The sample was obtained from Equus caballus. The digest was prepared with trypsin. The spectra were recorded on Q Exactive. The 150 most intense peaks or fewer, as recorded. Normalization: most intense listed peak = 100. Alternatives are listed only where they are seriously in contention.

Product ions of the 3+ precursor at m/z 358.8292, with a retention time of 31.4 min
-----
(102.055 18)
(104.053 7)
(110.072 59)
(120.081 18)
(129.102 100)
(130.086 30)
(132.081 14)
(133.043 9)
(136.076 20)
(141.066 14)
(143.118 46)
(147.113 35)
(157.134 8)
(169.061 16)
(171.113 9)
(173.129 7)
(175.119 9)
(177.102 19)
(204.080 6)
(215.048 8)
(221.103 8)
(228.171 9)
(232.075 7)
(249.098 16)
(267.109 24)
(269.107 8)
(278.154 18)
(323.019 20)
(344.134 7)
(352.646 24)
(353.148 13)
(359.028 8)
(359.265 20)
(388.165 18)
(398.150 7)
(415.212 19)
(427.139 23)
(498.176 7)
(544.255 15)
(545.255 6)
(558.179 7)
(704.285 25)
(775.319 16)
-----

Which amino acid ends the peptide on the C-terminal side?
Lysine, written K.

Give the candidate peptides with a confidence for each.
* EGLAC[Carbamidomethyl]EHMK - almost certain

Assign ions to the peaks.
  147.113 y1
  278.154 y2
  415.212 y3
  544.255 y4
  704.285 y5
  352.646 y5++
  775.319 y6
  388.165 y6++
  129.102 y1-H2O
  130.086 y1-NH3
  344.134 y5-NH3++
  169.061 b2-H2O
  102.055 a1
  143.118 internal-GL-CO
  171.113 internal-GL
  204.080 internal-AC[Carbamidomethyl]-CO
  232.075 internal-AC[Carbamidomethyl]
  249.098 internal-EH-H2O
  267.109 internal-EH
  269.107 internal-HM
  398.150 internal-EHM
  427.139 internal-C[Carbamidomethyl]EH
  498.176 internal-AC[Carbamidomethyl]EH
  558.179 internal-C[Carbamidomethyl]EHM
  104.053 M immonium
  110.072 H immonium
  133.043 C(cam) immonium
  353.148 y5++ M+1
  545.255 y4 M+1

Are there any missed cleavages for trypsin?
Missed sites: 0.

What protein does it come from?
Complement C8 alpha chain (C8A, A0A5F5PQS3), residues 529 to 537.

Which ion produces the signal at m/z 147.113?
m/z 147.113 is assigned as y1, that is, the last residue (K), charge 1+.